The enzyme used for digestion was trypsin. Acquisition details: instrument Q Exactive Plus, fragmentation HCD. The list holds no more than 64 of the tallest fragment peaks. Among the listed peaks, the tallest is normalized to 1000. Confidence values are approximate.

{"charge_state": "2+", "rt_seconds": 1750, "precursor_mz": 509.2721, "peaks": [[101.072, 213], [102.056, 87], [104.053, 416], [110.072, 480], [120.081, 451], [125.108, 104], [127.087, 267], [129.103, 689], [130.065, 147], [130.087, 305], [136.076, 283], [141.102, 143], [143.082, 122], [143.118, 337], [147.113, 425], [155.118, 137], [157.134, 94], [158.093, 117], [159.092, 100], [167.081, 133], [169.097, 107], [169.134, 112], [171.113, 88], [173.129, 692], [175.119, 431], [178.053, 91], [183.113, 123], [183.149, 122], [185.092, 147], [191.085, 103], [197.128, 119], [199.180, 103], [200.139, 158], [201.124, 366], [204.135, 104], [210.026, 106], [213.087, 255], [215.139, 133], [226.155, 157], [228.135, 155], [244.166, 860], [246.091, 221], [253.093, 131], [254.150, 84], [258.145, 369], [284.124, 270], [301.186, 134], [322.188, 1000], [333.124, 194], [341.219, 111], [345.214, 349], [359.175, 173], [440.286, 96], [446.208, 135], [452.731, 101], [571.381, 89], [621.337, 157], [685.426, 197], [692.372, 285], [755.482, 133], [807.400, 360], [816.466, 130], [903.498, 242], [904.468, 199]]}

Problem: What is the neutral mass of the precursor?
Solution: 1016.530 Da, obtained as 2 × (m/z − 1.00728).

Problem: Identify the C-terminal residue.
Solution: It is arginine (R).

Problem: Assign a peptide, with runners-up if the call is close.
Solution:
* IPDAIADFR | near certain, 99%

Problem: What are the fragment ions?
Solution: 175.119: y1, 322.188: y2, 621.337: y5, 692.372: y6, 807.400: y7, 452.731: y8 2+, 158.093: y1-NH3, 183.149: a2, 284.124: internal PDA, 120.081: imm(F)
Probable second peptide in the scan: LSMNLLTPK (2+, m/z 508.79): 147.113: y1, 201.124: b2, 244.166: y2, 345.214: y3, 446.208: b4, 571.381: y5, 685.426: y6, 816.466: y7, 903.498: y8